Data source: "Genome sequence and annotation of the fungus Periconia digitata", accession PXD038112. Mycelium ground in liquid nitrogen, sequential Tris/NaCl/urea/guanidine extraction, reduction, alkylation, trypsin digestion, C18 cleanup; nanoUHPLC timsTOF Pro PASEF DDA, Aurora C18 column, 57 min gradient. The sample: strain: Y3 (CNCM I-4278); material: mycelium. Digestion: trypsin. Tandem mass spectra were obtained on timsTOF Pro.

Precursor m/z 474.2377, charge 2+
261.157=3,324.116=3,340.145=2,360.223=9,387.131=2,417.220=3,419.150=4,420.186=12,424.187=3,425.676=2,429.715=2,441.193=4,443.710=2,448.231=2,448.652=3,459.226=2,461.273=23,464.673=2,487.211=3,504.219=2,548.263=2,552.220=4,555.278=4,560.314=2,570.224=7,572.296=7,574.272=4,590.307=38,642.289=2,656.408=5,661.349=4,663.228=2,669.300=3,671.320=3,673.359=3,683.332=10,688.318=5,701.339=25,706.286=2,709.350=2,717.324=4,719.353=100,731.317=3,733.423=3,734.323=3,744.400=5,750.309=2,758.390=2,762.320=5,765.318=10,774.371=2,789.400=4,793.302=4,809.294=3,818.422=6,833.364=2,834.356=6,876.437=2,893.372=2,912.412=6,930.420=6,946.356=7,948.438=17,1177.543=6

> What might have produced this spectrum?
EVEETVNK - very high

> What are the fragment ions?
y2 261.157 | y3 360.223 | y4 461.273 | y5 590.307 | y6 719.353 | y7 818.422 | b4 487.211 | y5-H2O 572.296 | y6-H2O 701.339 | b3-H2O 340.145 | b6-H2O 669.300

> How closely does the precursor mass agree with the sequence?
From the calculated m/z, 474.2376, an error of +0.1 ppm follows.

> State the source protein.
Phosphoglycerate kinase (PDIGIT_LOCUS637, A0A9W4U2F6), residues 103 to 110.